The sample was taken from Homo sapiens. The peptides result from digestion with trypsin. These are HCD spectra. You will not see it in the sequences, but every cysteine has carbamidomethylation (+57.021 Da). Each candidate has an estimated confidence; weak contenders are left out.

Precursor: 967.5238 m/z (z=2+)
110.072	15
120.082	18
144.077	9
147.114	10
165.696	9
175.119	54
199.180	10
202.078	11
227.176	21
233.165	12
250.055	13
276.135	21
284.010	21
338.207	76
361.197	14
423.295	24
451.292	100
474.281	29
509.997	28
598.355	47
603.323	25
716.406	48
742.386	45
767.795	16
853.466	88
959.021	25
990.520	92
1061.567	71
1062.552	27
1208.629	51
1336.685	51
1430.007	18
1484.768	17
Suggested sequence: (pyro)-QLLLFQFAHHLELWR - confident, 99%
Modifications: cyclisation to pyroglutamate on the N-terminus; Formula: C95H136N24O20; Theoretical neutral mass: 1933.0363 Da; Error: -1.7 ppm; Share of listed intensity explained: 83%; Protein match: U3 small nucleolar RNA-associated protein 4 homolog (UTP4, Q969X6); Location: 345-359; Protein's organism: Homo sapiens; Measured neutral mass: 1933.033 Da
Peak labels:
110.072	15 (immonium H)
120.082	18 (immonium F)
144.077	9 (unassigned)
147.114	10 (unassigned)
165.696	9 (unassigned)
175.119	54 (y1)
199.180	10 (LL-CO internal)
202.078	11 (unassigned)
227.176	21 (LL internal)
233.165	12 (unassigned)
250.055	13 (unassigned)
276.135	21 (FQ internal)
284.010	21 (unassigned)
338.207	76 (b3)
361.197	14 (y2)
423.295	24 (a4)
451.292	100 (b4)
474.281	29 (y3)
509.997	28 (unassigned)
598.355	47 (b5)
603.323	25 (y4)
716.406	48 (y5)
742.386	45 (y11++)
767.795	16 (unassigned)
853.466	88 (y6)
959.021	25 (parent-NH3++)
990.520	92 (y7)
1061.567	71 (y8)
1062.552	27 (unassigned)
1208.629	51 (y9)
1336.685	51 (y10)
1430.007	18 (unassigned)
1484.768	17 (unassigned)